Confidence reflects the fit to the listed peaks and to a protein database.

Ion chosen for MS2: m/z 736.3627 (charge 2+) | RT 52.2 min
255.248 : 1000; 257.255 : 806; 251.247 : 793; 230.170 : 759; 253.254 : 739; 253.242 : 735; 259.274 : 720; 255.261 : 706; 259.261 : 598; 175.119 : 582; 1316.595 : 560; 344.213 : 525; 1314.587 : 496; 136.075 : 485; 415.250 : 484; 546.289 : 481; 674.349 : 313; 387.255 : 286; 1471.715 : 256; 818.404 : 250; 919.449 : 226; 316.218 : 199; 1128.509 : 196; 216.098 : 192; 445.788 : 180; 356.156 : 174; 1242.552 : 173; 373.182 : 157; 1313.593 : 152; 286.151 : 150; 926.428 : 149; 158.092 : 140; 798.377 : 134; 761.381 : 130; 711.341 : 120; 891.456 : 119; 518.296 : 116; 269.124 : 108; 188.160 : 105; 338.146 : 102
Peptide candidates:
#1 (tmt)-NAMQSGTYSQR - 99%
Mods: a TMT 6/10/11-plex tag on the N-terminus
Calculated mass: 1470.7088 Da
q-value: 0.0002
Source protein: NADH dehydrogenase [ubiquinone] iron-sulfur protein 4, mitochondrial (MGAL_10B053330, A0A8B6BM85)
Protein positions: 44-54
Precursor neutral mass: 1470.711 Da
Peak annotations: y1 (175.119), y6 (711.341), y7 (798.377), y8 (926.428), y10 (1128.509), b1 (344.213), b2 (415.250), b3 (546.289), b4 (674.349), b5 (761.381), b6 (818.404), b7 (919.449), y1-NH3 (158.092), y2-NH3 (286.151), y3-NH3 (373.182), a1 (316.218), a2 (387.255), a3 (518.296), a7 (891.456), prec (1471.715), Y immonium (136.075), tag ion (230.170)

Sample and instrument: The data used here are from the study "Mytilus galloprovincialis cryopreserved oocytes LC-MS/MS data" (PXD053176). The sample analysed here came from Mytilus galloprovincialis. Conditions of this sample: material: oocytes; multiplexed conditions: seawater control, DMSO 1.5 M, ethylene glycol 1.5 M, each cryoprotectant with flash freezing or monitored slow freezing; fraction: 3. enzyme=trypsin. The instrument used was LTQ Orbitrap Elite.